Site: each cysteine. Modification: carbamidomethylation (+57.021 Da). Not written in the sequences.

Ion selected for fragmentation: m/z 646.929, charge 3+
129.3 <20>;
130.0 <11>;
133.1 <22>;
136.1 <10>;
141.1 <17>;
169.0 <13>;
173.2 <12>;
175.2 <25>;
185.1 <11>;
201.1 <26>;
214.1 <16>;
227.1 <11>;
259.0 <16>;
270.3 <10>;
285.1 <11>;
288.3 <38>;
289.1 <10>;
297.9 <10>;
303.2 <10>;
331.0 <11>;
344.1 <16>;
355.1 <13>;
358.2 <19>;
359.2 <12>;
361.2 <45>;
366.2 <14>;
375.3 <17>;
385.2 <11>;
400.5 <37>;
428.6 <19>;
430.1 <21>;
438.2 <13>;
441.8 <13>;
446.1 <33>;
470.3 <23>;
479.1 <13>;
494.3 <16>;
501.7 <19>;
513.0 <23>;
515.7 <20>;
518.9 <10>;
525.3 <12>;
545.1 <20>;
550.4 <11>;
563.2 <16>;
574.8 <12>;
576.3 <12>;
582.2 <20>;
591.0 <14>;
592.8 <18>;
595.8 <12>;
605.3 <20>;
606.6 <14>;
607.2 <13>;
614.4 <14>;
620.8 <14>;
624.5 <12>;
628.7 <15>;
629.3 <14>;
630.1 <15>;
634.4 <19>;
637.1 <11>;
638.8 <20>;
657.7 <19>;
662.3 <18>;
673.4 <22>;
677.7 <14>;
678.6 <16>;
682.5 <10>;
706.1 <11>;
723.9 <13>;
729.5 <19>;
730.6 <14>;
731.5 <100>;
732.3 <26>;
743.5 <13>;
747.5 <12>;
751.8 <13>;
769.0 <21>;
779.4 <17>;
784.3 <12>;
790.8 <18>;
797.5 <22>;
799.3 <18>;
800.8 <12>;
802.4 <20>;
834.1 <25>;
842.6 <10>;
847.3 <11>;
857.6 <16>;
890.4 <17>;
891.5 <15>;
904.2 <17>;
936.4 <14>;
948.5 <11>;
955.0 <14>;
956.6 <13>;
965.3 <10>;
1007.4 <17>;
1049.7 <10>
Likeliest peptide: HEWGYGCGTCPACDLR (99%)
Theoretical neutral mass: 1937.7607 Da
From protein: 7-cyano-7-deazaguanine synthase (queC, A9W222)
Residues: 215-230
Protein's organism: Methylorubrum extorquens
Order taken from the database: H1-Y5, G6-C7, G8-C10
Annotation: Imm-Y at 136.1; y1 at 175.2; y2 at 288.3; b7++ or y7++ at 446.1; y4 at 563.2; y5 at 634.4; b5 at 673.4; y6 at 731.5; y6 13C at 732.3; b13++ at 769.0; b7 at 890.4

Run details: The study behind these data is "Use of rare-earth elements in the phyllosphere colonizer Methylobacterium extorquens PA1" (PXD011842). Sample organism: Methylorubrum extorquens PA1. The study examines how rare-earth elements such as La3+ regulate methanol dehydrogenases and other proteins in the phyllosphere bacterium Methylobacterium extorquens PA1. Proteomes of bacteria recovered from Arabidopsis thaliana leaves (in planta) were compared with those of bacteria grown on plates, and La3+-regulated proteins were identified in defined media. The protease here was trypsin. Fragment spectra were generated by HCD and measured on Orbitrap Fusion. Fragment m/z values are accurate only to about 0.5.